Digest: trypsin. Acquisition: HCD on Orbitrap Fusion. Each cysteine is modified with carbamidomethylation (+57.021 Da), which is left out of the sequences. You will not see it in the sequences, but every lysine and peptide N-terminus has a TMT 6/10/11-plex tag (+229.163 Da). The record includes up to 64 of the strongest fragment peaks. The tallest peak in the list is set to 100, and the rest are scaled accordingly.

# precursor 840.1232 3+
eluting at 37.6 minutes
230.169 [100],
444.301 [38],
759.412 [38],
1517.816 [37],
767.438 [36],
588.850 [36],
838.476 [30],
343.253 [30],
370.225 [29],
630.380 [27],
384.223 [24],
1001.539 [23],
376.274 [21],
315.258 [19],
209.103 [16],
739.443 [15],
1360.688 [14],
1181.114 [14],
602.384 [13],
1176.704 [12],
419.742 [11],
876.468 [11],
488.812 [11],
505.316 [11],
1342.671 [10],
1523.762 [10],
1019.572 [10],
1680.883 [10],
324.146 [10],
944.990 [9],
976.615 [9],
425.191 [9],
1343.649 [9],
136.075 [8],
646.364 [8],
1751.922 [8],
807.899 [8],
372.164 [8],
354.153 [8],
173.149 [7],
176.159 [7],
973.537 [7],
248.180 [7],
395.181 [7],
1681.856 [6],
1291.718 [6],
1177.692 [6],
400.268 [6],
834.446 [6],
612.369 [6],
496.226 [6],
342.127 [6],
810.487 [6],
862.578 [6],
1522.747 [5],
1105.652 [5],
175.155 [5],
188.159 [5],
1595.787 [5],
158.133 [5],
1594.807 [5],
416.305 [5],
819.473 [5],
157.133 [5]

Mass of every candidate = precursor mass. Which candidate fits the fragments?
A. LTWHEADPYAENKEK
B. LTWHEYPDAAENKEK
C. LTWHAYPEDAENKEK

Answer: C
b and y ion matches: 17 for A, 17 for B and 25 for C.

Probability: 0.99
Peak annotations:
* 230.17 = tag ion
* 444.30 = b2+
* 759.41 = y9++
* 1517.82 = y9+
* 767.44 = b4+
* 588.85 = y6++
* 838.48 = b5+
* 343.25 = b1+
* 630.38 = b3+
* 384.22 = b4++
* 1001.54 = b6+
* 376.27 = y1+
* 315.26 = a1+
* 209.10 = internal HA
* 739.44 = a4+
* 602.38 = a3+
* 1176.70 = y6+
* 419.74 = b5++
* 876.47 = y11++
* 488.81 = y4++
* 505.32 = y2+
* 1342.67 = b9+
* 1680.88 = y10+
* 324.15 = internal WH
* 944.99 = y12++
* 976.62 = y4+
* 425.19 = internal TWH
* 136.08 = imm(Y)
* 646.36 = y7++
* 1751.92 = y11+
* 372.16 = internal HAY
* 973.54 = a6+
* 395.18 = internal WHA
* 1291.72 = y7+
* 834.45 = p-NH3+++
* 612.37 = b3-H2O+
* 496.23 = internal TWHA
* 342.13 = internal PED
* 862.58 = y3+
* 1105.65 = y5+
* 416.31 = a2+